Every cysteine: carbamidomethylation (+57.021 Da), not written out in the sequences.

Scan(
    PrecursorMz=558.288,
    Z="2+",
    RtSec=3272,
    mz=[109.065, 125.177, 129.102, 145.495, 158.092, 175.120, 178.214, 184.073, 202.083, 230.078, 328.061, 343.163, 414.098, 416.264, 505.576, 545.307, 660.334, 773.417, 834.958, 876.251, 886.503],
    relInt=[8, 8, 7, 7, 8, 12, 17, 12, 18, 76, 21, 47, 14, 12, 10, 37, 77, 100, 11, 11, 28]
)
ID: NDIIDELQR - very high
Formula: C46H78N14O18; Monoisotopic mass: 1114.5619 Da; Explained intensity: 77%; Cleavages seen: 6 of 8; From protein: t-SNARE coiled-coil homology domain-containing protein (PBANKA_1017300, A0A509AKU3); Residues: 1227-1235; Precursor neutral mass: 1114.561 Da; Residues whose order the peaks leave open: N1-D2, L7-Q8
Fragment matches: y1 (175.12) | y3 (416.26) | y4 (545.31) | y5 (660.33) | y6 (773.42) | y7 (886.50) | b2 (230.08) | b3 (343.16) | y1-17 (158.09) | a2 (202.08)

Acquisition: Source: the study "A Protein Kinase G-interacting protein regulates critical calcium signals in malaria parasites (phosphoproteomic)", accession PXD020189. Taxonomy: Plasmodium berghei ANKA. The study examines how the cGMP-dependent protein kinase PKG controls calcium signals in malaria parasites through its partner protein ICM1. Phosphoproteomic analysis in Plasmodium berghei gametocytes maps a densely phosphorylated ICM1 region whose phosphorylation depends on PKG activity. Sample details: strain: ANKA. Proteins were proteolysed with trypsin. Tandem mass spectra were obtained on Orbitrap Fusion Lumos.